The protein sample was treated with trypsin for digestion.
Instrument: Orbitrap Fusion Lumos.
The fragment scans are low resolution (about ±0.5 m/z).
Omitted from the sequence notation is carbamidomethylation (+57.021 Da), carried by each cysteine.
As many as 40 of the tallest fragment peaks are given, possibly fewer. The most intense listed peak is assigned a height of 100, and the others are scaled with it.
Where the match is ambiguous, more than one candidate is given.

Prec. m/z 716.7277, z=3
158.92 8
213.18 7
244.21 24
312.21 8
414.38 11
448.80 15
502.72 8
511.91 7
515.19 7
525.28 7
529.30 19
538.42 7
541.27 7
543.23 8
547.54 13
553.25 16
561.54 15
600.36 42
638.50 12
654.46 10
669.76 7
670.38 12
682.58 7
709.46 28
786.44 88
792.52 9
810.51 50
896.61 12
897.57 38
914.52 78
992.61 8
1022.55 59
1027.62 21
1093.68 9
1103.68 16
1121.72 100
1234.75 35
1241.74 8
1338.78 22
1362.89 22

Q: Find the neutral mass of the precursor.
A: 2147.161 Da, the result of (m/z minus 1.00728) times 3.

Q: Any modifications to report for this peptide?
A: Modifications to report: none.

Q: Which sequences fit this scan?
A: KEIGPIATPDVIQWADGLPK - 99%

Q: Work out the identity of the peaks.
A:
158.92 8 ?
213.18 7 ?
244.21 24 y2
312.21 8 ?
414.38 11 y4
448.80 15 ?
502.72 8 b10-H2O++
511.91 7 b10++
515.19 7 ?
525.28 7 b5
529.30 19 y5
538.42 7 ?
541.27 7 ?
543.23 8 ?
547.54 13 ?
553.25 16 ?
561.54 15 b11++
600.36 42 y6
638.50 12 b6
654.46 10 ?
669.76 7 y12++
670.38 12 ?
682.58 7 ?
709.46 28 b7
786.44 88 y7
792.52 9 b8-H2O
810.51 50 b8 or b15++
896.61 12 b17++
897.57 38 y8-NH3
914.52 78 y8
992.61 8 b19-H2O++
1022.55 59 b10
1027.62 21 y9
1093.68 9 a11
1103.68 16 b11-H2O
1121.72 100 b11
1234.75 35 b12
1241.74 8 y11
1338.78 22 y12
1362.89 22 b13